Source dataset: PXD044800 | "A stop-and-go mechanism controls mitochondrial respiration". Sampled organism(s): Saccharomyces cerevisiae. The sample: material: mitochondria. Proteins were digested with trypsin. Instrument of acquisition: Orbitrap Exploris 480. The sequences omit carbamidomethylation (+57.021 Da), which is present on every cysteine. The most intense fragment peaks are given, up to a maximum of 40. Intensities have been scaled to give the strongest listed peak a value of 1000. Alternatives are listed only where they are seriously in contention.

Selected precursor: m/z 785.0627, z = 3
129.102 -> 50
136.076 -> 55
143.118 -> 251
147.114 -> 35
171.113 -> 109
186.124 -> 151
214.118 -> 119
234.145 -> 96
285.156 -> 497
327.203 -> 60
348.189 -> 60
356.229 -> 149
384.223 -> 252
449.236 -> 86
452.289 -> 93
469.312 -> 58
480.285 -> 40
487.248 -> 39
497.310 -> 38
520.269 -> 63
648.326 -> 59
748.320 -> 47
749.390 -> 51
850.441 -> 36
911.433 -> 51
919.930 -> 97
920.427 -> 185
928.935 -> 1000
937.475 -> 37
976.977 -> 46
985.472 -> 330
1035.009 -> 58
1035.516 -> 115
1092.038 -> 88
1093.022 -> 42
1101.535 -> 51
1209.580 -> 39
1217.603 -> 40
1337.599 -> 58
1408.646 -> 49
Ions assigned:
| m/z | ion |
|---|---|
| 147.114 | y1 |
| 234.145 | y2 |
| 348.189 | y3 |
| 449.236 | y4 |
| 520.269 | y5 |
| 648.326 | y6 |
| 749.390 | y7 |
| 850.441 | y8 |
| 937.475 | y9 |
| 928.935 | y17²⁺ |
| 985.472 | y18²⁺ |
| 1035.009 | y19²⁺ |
| 1092.038 | y20²⁺ |
| 171.113 | b2 |
| 285.156 | b3 |
| 384.223 | b4 |
| 497.310 | b5 |
| 129.102 | y1-H2O |
| 920.427 | y9-NH3 |
| 919.930 | y17-H2O²⁺ |
| 976.977 | y18-NH3²⁺ |
| 480.285 | b5-NH3 |
| 143.118 | a2 |
| 356.229 | a4 |
| 469.312 | a5 |
| 186.124 | internal NV-CO |
| 214.118 | internal NV |
| 327.203 | internal INV |
| 136.076 | imm Y |
| 1035.516 | y19²⁺ iso1 |
What it could be:
1) GINVLPSYRDETASTTQATNSK 99%
Formula: C98H161N29O38
Calculated monoisotopic mass: 2352.1557 Da
Error: +4.5 ppm
Backbone bonds with an ion: 13 of 21
Organism: Saccharomyces cerevisiae